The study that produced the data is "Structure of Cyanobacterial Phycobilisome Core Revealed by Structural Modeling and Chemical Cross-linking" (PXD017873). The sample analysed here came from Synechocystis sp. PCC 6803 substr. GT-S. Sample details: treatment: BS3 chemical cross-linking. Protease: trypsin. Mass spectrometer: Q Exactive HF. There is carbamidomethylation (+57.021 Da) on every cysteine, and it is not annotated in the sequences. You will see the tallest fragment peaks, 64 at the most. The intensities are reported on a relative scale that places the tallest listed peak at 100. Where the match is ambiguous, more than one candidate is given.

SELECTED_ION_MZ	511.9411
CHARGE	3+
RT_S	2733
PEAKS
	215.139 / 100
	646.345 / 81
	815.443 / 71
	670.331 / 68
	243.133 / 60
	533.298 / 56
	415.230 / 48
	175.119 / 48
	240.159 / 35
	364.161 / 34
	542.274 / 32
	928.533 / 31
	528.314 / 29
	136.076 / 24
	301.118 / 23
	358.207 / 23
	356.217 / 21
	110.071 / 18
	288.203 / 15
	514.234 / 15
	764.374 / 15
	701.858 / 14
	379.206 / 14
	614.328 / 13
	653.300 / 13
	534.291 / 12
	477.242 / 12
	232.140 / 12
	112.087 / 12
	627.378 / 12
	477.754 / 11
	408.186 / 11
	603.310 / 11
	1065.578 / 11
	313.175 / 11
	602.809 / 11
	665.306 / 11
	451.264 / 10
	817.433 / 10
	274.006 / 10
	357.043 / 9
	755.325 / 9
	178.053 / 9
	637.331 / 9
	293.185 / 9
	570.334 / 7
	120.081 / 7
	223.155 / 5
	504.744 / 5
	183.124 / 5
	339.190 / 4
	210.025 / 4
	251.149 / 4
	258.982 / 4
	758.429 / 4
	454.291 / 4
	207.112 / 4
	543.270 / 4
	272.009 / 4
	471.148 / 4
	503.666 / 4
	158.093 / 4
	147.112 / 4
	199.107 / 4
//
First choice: IEPEHIGMVIGPGGK
Match confidence: very high, 99%
Elemental formula: C68H112N18O20S
Theoretical neutral mass: 1532.8021 Da
Mass error: -0.4 ppm
Cleavages seen: 11 of 14
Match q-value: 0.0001
Organism: Synechocystis sp.
Neutral mass: 1532.801 Da
Order taken from the database: I1-E2, P3-E4
Labelled peaks: 215.14 a2; 646.35 y13^2; 815.44 y9; 243.13 b2; 533.30 y11^2; 415.23 y5; 364.16 internal PEH; 928.53 y10; 528.31 y6; 358.21 y4; 110.07 imm(H); 701.86 y14-18^2; 477.24 internal PEHI; 627.38 y7; 1065.58 y11; 665.31 internal PEHIGM; 637.33 b12^2; 223.16 internal HI-28; 251.15 internal HI; 758.43 y8; 147.11 y1